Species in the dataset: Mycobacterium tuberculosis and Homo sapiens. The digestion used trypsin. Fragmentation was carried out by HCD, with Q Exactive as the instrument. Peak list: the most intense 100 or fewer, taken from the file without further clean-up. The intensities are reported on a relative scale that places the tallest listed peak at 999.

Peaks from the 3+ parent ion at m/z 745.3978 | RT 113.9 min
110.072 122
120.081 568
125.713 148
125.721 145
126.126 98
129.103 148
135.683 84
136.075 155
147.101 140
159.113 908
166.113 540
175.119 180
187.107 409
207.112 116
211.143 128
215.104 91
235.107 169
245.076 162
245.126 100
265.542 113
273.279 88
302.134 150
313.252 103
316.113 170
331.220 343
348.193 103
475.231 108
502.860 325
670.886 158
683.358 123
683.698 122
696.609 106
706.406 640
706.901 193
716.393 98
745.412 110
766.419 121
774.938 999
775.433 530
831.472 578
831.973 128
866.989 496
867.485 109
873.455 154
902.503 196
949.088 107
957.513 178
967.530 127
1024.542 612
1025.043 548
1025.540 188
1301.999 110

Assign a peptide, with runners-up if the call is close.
{"SVDEAALHAAVIAINEAIDRR": "99%"}

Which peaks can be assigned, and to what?
mz,ion
175.12,y1
331.22,y2
166.11,y2 2+
873.46,y7
670.89,y12 2+
706.41,y13 2+
774.94,y14 2+
831.47,y15 2+
866.99,y16 2+
902.50,y17 2+
1024.54,y19 2+
716.39,y20 3+
187.11,b2
302.13,b3
766.42,y14-NH3 2+
159.11,a2
215.10,internal VD
245.08,internal DE
316.11,internal DEA
110.07,imm H
775.43,y14 2+ iso1
831.97,y15 2+ iso1
867.49,y16 2+ iso1
1025.04,y19 2+ iso1
1025.54,y19 2+ iso2